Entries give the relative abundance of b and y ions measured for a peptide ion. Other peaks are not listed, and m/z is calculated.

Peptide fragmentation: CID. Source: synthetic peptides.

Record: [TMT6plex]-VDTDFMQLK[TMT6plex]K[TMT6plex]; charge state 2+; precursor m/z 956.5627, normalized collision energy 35
660.340,999 "b4+"
1252.785,949 "y6+"
734.934,909 "y8++"
626.896,829 "y6++"
1468.860,460 "y8+"
938.449,440 "b6+"
733.534,430 "y2+"
444.266,410 "b2+"
1066.508,270 "b7+"
1105.717,270 "y5+"
846.618,260 "y3+"
376.276,250 "y1+"
768.928,220 "b9++"
807.409,210 "b5+"
792.447,200 "y9++"
1583.887,190 "y9+"
1179.592,170 "b8+"
974.676,150 "y4+"
1536.850,140 "b9+"
1367.812,100 "y7+"
329.239,90 "b1+"
545.313,50 "b3+"
553.362,40 "y5++"
684.410,30 "y7++"

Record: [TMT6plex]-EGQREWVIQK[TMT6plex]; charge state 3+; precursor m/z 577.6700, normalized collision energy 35
617.418,999 "y3+"
504.334,912 "y2+"
376.276,608 "y1+"
678.367,478 "b9++"
415.222,391 "b5++"
557.796,391 "b7++"
508.262,348 "b6++"
350.701,304 "b4++"
716.487,304 "y4+"
544.293,261 "b3+"
614.338,261 "b8++"
359.213,217 "b1+"
902.566,217 "y5+"
1031.609,130 "y6+"
416.234,87 "b2+"
658.388,87 "y8++"
1114.584,87 "b7+"
1227.668,87 "b8+"
309.213,43 "y3++"
594.359,43 "y7++"

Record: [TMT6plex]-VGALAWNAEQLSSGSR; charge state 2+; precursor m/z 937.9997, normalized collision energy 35
1234.581,999 "y11+"
1546.761,910 "y15+"
641.418,865 "b5+"
1305.618,835 "y12+"
570.381,805 "b4+"
457.297,656 "b3+"
734.379,641 "y7+"
1048.502,611 "y10+"
1141.620,507 "b9+"
827.498,432 "b6+"
1418.702,418 "y13+"
863.422,373 "y8+"
386.260,328 "b2+"
1269.679,328 "b10+"
1012.578,239 "b8+"
1382.763,239 "b11+"
329.239,224 "b1+"
606.321,209 "y6+"
773.884,194 "y15++"
1700.880,194 "b15+"
941.541,149 "b7+"
1489.739,149 "y14+"
1469.795,134 "b12+"
493.237,119 "y5+"
406.204,60 "y4+"
617.794,60 "y11++"
745.373,60 "y14++"
524.755,45 "y10++"
709.855,45 "y13++"
1556.827,45 "b13+"
432.215,30 "y8++"
653.313,30 "y12++"
1613.849,30 "b14+"
319.172,15 "y3+"
467.733,15 "y9++"

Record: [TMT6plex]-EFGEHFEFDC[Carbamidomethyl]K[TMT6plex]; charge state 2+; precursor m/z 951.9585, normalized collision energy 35
536.306,999 "y2+"
1367.611,919 "b9+"
692.345,529 "b4+"
1211.572,430 "y7+"
1074.513,390 "y6+"
798.402,370 "y4+"
829.404,320 "b5+"
927.444,300 "y5+"
1105.515,260 "b7+"
537.760,220 "y6++"
976.473,190 "b6+"
651.333,160 "y3+"
1544.704,150 "y10+"
359.213,140 "b1+"
376.276,130 "y1+"
563.303,130 "b3+"
1397.636,130 "y9+"
772.856,120 "y10++"
1252.584,110 "b8+"
506.281,100 "b2+"
1527.641,50 "b10+"
699.321,40 "y9++"
1340.614,40 "y8+"
764.324,30 "b10++"
606.289,20 "y7++"
684.309,20 "b9++"
553.261,10 "b7++"
626.795,10 "b8++"
670.811,10 "y8++"

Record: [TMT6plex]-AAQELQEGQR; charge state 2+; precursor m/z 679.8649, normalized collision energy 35
999.531,999 "b7+"
629.346,859 "b4+"
360.199,669 "y3+"
730.384,639 "y6+"
870.488,579 "b6+"
1058.522,519 "y9+"
742.430,440 "b5+"
500.303,320 "b3+"
301.207,310 "b1+"
1184.611,280 "b9+"
987.485,260 "y8+"
859.427,230 "y7+"
372.244,220 "b2+"
617.300,150 "y5+"
489.242,140 "y4+"
1056.552,130 "b8+"
303.178,20 "y2+"
309.154,20 "y5++"
529.765,20 "y9++"

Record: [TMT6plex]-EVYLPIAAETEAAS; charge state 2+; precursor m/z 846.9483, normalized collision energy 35
734.429,999 "b4+"
1086.640,500 "b8+"
944.565,428 "b6+"
959.468,428 "y10+"
1015.603,428 "b7+"
1215.682,357 "b9+"
621.345,214 "b3+"
607.257,143 "y6+"
749.331,143 "y8+"
1316.730,143 "b10+"
1445.773,143 "b11+"
678.294,71 "y7+"
1072.552,71 "y11+"

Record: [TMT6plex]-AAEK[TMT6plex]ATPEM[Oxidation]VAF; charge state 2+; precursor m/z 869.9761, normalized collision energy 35
751.918,999 "b10++"
787.437,829 "b11++"
719.876,639 "y11++"
1030.630,549 "b6+"
702.384,470 "b9++"
628.866,330 "b8++"
515.818,210 "b6++"
709.323,180 "y6+"
929.582,150 "b5+"
501.287,90 "b3+"
858.545,60 "b4+"
810.370,50 "y7+"
1238.665,50 "y9+"
1256.725,50 "b8+"
301.207,30 "b1+"
372.244,20 "b2+"
619.836,20 "y9++"
1367.708,20 "y10+"
1438.745,20 "y11+"
483.227,10 "y4+"
564.345,10 "b7++"
684.358,10 "y10++"

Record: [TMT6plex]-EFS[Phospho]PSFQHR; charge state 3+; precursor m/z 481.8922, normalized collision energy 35
386.198,999 "y6++"
440.236,220 "y3+"
587.305,200 "y4+"
294.156,150 "y4++"
635.279,120 "b8++"
469.698,110 "y7++"
674.337,110 "y5+"
312.178,100 "y2+"
175.119,80 "y1+"
359.213,60 "b1+"
543.232,50 "y8++"
506.281,30 "b2+"
673.280,30 "b3+"
156.593,20 "y2++"
220.622,20 "y3++"
337.672,20 "y5++"
857.364,10 "b5+"

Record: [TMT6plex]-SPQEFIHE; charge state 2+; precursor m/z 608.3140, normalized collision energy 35
931.509,999 "b6+"
534.787,719 "b7++"
818.425,370 "b5+"
285.119,350 "y2+"
671.356,230 "b4+"
398.203,60 "y3+"
542.314,60 "b3+"
545.272,60 "y4+"
317.202,40 "b1+"
899.426,40 "y7+"

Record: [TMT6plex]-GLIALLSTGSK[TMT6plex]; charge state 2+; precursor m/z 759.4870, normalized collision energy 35
708.409,999 "y5+"
697.481,849 "b5+"
584.397,749 "b4+"
821.493,749 "y6+"
1005.614,729 "y8+"
810.565,659 "b6+"
513.360,529 "b3+"
934.577,490 "y7+"
400.276,430 "b2+"
621.377,350 "y4+"
520.329,340 "y3+"
1118.698,310 "y9+"
897.597,260 "b7+"
376.276,180 "y1+"
287.192,130 "b1+"
463.308,120 "y2+"
1142.698,90 "b10+"
998.645,60 "b8+"
1055.666,50 "b9+"
1231.782,50 "y10+"